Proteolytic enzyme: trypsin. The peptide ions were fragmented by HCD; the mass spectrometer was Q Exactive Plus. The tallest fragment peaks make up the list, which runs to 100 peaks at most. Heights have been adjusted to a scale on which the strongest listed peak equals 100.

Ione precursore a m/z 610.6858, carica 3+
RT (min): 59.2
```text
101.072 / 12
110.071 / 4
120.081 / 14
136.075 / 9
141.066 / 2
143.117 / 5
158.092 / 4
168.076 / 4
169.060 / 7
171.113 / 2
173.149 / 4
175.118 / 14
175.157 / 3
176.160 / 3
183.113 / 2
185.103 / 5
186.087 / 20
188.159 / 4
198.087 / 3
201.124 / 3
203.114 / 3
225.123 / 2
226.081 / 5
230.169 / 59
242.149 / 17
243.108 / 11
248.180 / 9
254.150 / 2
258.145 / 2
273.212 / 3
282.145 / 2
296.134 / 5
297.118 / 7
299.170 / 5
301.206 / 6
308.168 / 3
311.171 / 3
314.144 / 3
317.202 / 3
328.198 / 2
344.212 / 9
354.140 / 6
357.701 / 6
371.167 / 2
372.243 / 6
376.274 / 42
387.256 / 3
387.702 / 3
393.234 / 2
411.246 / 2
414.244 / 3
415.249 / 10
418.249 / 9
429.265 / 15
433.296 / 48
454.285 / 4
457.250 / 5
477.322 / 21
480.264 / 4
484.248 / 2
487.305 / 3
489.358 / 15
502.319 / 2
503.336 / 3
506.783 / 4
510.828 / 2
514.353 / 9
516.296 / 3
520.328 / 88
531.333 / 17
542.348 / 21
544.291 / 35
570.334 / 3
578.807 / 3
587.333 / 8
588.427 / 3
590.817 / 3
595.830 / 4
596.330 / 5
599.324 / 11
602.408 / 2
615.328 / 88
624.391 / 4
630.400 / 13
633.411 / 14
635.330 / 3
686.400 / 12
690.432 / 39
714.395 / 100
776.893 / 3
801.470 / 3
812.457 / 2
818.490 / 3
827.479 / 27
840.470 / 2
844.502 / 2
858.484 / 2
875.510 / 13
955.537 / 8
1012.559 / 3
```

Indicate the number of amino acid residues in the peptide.
It contains 14 residues.

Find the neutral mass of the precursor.
Neutral mass: 1829.036 Da; formula: (m/z − 1.00728) × 3.

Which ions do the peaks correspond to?
376.27: y1 +K(tmt) | 433.30: y2 +G | 520.33: y3 +S | 633.41: y4 +L | 690.43: y5 +G | 818.49: y6 +Q | 875.51: y7 +G | 344.21: b1 +(tmt)-N | 415.25: b2 +A | 544.29: b3 +E | 615.33: b4 +A | 714.40: b5 +V | 827.48: b6 +L | 955.54: b7 +Q | 1012.56: b8 +G | 502.32: y3-H2O | 801.47: y6-NH3 | 858.48: y7-NH3 | 387.26: a2 | 516.30: a3 | 587.33: a4 | 686.40: a5 | 143.12: int AV-CO | 158.09: int QG-CO | 171.11: int AV | 183.11: int LS-H2O | 186.09: int QG | 201.12: int LS | 242.15: int LQ | 243.11: int GQG | 258.15: int GLS | 299.17: int LQG | 314.14: int QGQ | 371.17: int QGQG | 101.07: imm. Q | 230.17: intact tag

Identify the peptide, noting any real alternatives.
(tmt)-NAEAVLQGQGLSGK(tmt)
ID confidence: 99%

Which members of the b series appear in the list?
b1, b2, b3, b4, b5, b6, b7 and b8.